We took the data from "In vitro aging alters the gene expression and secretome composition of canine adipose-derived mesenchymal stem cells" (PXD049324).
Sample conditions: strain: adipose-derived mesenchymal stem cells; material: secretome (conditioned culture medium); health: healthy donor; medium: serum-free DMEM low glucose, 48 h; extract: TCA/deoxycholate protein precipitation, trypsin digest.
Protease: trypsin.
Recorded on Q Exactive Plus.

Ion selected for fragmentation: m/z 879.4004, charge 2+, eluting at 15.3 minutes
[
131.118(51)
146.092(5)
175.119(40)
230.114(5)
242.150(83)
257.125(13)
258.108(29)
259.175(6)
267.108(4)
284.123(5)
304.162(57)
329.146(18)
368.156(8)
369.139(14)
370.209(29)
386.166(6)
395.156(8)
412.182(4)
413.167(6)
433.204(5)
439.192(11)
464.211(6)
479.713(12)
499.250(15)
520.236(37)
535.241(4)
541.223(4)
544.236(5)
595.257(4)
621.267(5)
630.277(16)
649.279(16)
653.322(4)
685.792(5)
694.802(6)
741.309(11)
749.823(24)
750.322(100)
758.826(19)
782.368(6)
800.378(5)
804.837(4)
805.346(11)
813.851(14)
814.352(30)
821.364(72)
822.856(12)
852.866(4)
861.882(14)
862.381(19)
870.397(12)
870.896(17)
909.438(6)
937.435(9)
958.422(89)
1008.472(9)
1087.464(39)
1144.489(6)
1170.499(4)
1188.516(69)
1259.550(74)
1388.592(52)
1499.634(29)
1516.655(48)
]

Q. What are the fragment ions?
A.
175.119  y1 +R
304.162  y2 +E
433.204  y3 +E
520.236  y4 +S
649.279  y5 +E
750.322  y6 +T
821.364  y7 +A
958.422  y8 +H
479.713  y8^2
1087.464  y9 +E
544.236  y9^2
1188.516  y10 +T
1259.550  y11 +A
630.277  y11^2
1388.592  y12 +E
694.802  y12^2
1516.655  y13 +Q
758.826  y13^2
822.856  y14^2 +Q
242.150  b2 +LQ
370.209  b3 +Q
499.250  b4 +E
800.378  b7 +ATE
937.435  b8 +H
1008.472  b9 +A
1170.499  y10-H2O
621.267  y11-H2O^2
685.792  y12-H2O^2
1499.634  y13-NH3
749.823  y13-H2O^2
813.851  y14-H2O^2
814.352  y14-NH3^2
653.322  b6-H2O
782.368  b7-H2O
909.438  a8
870.397  p-H2O^2
230.114  int. QE-CO
257.125  int. QQ
258.108  int. QE
267.108  int. EH
329.146  int. QEA
368.156  int. TEH
386.166  int. QQE
439.192  int. ATEH
870.896  p-H2O^2 M+1

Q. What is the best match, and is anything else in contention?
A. LQQEATEHATESEER
Probability correct: 0.99

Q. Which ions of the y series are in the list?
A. y1, y2, y3, y4, y5, y6, y7, y8, y9, y10, y11, y12, y13 and y14.

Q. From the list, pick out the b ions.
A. b2, b3, b4, b7, b8 and b9.

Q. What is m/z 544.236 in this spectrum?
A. Identity of m/z 544.236: y9^2 - the last 9 residues (EHATESEER), charge 2+.